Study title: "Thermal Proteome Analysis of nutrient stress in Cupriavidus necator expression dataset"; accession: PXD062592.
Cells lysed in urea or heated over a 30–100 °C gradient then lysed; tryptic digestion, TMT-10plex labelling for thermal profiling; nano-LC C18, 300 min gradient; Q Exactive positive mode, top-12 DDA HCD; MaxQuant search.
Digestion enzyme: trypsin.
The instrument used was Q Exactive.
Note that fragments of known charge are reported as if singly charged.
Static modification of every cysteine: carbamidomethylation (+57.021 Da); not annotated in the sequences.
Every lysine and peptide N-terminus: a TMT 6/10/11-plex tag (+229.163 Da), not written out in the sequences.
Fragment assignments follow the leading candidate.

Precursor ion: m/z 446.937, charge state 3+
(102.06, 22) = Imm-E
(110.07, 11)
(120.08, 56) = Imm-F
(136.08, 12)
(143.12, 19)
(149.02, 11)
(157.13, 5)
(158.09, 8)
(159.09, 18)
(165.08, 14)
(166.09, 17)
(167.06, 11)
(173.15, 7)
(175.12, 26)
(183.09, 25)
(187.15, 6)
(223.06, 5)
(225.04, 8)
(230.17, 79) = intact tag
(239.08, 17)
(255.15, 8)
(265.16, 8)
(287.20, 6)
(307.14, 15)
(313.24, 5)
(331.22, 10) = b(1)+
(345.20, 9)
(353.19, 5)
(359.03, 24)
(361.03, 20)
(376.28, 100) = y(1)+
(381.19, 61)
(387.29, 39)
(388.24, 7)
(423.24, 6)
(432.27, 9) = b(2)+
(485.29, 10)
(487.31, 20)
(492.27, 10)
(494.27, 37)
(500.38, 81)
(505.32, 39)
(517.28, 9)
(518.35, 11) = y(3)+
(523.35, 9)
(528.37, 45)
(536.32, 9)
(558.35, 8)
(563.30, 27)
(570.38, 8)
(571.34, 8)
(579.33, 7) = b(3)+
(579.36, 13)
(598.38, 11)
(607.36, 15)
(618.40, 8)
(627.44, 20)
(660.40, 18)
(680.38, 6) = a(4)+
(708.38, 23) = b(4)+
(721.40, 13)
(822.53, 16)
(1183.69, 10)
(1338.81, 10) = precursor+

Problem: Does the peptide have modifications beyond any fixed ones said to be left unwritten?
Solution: No, none to report.

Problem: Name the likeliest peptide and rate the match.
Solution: TTFEIAAK, probability 95%